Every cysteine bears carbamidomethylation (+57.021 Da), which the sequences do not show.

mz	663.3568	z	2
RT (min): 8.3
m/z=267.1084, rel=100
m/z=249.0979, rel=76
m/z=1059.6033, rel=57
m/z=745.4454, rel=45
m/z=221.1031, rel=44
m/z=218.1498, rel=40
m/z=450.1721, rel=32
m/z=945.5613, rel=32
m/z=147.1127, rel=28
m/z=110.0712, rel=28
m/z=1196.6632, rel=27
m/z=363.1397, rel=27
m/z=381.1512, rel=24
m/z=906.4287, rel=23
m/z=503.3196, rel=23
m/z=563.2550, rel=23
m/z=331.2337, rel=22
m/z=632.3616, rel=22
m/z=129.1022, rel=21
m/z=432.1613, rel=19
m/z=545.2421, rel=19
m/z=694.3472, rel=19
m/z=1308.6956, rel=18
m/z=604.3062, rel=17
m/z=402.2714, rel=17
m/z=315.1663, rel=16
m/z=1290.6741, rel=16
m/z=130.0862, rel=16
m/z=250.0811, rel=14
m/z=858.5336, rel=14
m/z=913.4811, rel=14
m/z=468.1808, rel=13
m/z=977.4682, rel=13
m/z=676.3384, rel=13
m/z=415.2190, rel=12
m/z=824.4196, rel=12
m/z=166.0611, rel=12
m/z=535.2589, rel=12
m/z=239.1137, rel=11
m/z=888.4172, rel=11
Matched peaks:
* 147.1127 = y1 +K
* 218.1498 = y2 +A
* 331.2337 = y3 +L
* 402.2714 = y4 +A
* 503.3196 = y5 +T
* 632.3616 = y6 +E
* 745.4454 = y7 +L
* 858.5336 = y8 +I
* 945.5613 = y9 +S
* 1059.6033 = y10 +N
* 1196.6632 = y11 +H
* 267.1084 = b2 +EH
* 381.1512 = b3 +N
* 468.1808 = b4 +S
* 694.3472 = b6 +IL
* 129.1022 = y1-18
* 130.0862 = y1-17
* 249.0979 = b2-18
* 363.1397 = b3-18
* 450.1721 = b4-18
* 563.2550 = b5-18
* 676.3384 = b6-18
* 906.4287 = b8-18
* 977.4682 = b9-18
* 239.1137 = a2
* 315.1663 = internal-NSI
* 415.2190 = internal-LETA
* 110.0712 = immonium H
ID: EHNSILETALAK, almost certain
Mods: none
Molecular formula: C57H96N16O20
Mass error: +0.3 ppm
Share of listed intensity explained: 79%
Bond coverage: 11 of 11
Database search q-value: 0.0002
Observed mass: 1324.699 Da

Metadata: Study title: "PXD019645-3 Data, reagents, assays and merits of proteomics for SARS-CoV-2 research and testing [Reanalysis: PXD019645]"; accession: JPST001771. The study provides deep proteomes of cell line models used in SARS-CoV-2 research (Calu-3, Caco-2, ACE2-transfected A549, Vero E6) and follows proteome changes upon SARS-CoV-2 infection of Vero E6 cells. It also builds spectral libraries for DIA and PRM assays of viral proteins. Recorded for this sample: material: cells. The digesting enzyme was trypsin. Tandem mass spectra were obtained on Orbitrap Fusion Lumos.